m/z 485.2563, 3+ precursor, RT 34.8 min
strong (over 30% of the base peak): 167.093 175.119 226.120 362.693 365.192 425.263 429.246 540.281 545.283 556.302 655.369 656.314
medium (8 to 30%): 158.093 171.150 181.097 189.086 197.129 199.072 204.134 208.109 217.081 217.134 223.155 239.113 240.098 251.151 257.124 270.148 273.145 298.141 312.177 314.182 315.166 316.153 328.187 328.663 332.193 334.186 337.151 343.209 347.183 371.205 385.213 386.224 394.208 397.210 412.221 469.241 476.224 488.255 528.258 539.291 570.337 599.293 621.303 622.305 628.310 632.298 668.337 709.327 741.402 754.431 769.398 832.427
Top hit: [+57.0215]-GLHYQIQQPQGK
Match probability: 50%
Competing matches: GLH[+57.0215]YQIQQPQGK, probability 20%; something unlisted, probability 30%
Peaks accounted for under the best match:
ion	m/z
y4	429.246
b5	656.314
y5-NH3	540.281
b3	365.192
y9++	545.283
y2	204.134
b4	528.258
y6-NH3	668.337
b6	769.398
y3-NH3	315.166
b3-H2O	347.183
y3-H2O	314.182
y3	332.193
y4-NH3	412.221
a6	741.402
b5++	328.663

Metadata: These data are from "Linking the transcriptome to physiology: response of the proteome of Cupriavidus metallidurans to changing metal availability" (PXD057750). Origin (species): Cupriavidus metallidurans CH34. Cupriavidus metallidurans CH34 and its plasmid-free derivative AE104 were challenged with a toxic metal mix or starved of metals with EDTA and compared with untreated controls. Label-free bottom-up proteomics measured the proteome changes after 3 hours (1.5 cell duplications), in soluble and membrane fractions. Enzyme used for proteolysis: trypsin. The instrument was Orbitrap Exploris 480, and the fragmentation method was HCD.